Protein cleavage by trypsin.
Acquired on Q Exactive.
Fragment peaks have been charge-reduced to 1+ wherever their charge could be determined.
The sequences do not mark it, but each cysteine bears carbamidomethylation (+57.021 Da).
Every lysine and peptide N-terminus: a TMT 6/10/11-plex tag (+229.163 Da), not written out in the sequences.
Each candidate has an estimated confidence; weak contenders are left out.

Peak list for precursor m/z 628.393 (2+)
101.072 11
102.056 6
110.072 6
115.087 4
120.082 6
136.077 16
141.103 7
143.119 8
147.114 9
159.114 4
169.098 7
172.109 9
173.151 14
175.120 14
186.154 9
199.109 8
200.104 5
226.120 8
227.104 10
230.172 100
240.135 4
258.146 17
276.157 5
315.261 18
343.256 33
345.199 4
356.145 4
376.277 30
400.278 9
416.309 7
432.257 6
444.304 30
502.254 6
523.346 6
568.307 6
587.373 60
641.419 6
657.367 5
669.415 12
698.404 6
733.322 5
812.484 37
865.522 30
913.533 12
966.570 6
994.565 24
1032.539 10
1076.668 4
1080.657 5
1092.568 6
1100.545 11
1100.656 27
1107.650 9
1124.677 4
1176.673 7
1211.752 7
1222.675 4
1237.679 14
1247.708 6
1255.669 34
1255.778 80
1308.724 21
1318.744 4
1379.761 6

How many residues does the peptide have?
7 amino acid residues.

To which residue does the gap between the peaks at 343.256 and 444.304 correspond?
The residue mass of threonine (T) is 101.048, which matches the gap of 101.048.

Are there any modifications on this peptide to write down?
No modifications to list.

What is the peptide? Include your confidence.
#1 LTPQPNK (very likely, 85%)

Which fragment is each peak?
intact tag = 230.172, parent = 1255.778, y3 = 587.373, y5 = 812.484, b1 = 343.256, y1 = 376.277, b2 = 444.304, a1 = 315.261, b4 = 669.415, y6 = 913.533, imm Q = 101.072, a2 = 416.309, a4 = 641.419, y4-NH3 = 698.404, b3-H2O = 523.346

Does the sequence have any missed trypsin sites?
The peptide contains none.

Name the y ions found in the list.
y1, y3, y5 and y6.

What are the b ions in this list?
b1, b2 and b4.